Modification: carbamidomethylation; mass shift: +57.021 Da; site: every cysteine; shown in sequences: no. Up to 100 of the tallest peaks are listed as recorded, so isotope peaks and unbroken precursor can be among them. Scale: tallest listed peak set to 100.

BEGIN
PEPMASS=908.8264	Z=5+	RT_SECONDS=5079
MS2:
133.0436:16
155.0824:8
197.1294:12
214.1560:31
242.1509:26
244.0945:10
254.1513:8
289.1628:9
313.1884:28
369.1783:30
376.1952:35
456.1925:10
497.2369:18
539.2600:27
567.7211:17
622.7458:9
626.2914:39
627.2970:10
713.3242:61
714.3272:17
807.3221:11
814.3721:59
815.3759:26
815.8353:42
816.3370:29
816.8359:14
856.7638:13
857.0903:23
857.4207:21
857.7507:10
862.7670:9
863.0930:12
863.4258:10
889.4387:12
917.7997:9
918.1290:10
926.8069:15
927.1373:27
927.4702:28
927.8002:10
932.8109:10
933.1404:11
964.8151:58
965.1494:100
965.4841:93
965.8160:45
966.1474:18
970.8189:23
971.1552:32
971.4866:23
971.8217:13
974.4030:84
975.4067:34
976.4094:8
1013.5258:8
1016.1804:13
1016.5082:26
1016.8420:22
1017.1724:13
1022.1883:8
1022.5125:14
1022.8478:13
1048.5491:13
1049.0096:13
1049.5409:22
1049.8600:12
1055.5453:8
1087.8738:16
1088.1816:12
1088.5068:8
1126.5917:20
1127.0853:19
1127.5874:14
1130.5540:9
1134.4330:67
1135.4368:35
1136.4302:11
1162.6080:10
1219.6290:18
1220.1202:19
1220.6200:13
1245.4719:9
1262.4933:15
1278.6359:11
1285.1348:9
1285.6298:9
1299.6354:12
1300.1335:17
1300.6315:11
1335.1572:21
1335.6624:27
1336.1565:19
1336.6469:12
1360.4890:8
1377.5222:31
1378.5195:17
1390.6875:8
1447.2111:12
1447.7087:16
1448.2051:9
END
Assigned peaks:
289.1628 → y2
376.1952 → y3
539.2600 → y4
626.2914 → y5
713.3242 → y6
814.3721 → y7
974.4030 → y8
1134.4330 → y9
567.7211 → y9++
1262.4933 → y10
1377.5222 → y11
815.8353 → y14++
242.1509 → b2
313.1884 → b3
862.7670 → b23+++
932.8109 → b25+++
970.8189 → b26+++
1022.1883 → b28+++
1245.4719 → y10-NH3
622.7458 → y10-H2O++
1360.4890 → y11-NH3
807.3221 → y14-NH3++
456.1925 → b4-NH3
1285.1348 → b23-NH3++
1447.2111 → b26-NH3++
214.1560 → a2
155.0824 → int PG
244.0945 → int EN
254.1513 → int PGV
369.1783 → int PGVD
497.2369 → int PGVDQ
133.0436 → immonium C(cam)
627.2970 → y5 M+1
714.3272 → y6 M+1
815.3759 → y7 M+1
816.3370 → y14++ M+1
816.8359 → y14++ M+2
933.1404 → b25+++ M+1
971.1552 → b26+++ M+1
971.4866 → b26+++ M+2
971.8217 → b26+++ M+3
975.4067 → y8 M+1
976.4094 → y8 M+2
1135.4368 → y9 M+1
1136.4302 → y9 M+2
1285.6298 → b23-NH3++ M+1
1378.5195 → y11 M+1
1447.7087 → b26-NH3++ M+1
1448.2051 → b26-NH3++ M+2
Candidate: QLACGEGVADLIIGHLCIRHEENPINPGVDQCCTSSYSNR - fairly high, 90%
Theoretical neutral mass: 4539.0788 Da
Precursor error: +3.7 ppm
Intensity explained: 52%
Bond coverage: 16 of 39
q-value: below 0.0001
Residues the ladder does not order: Q1-L2, C4-N23, P24-I25, P27-G28, N39-R40

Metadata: The proteins had been digested by trypsin. These are HCD spectra acquired on Orbitrap Fusion Lumos.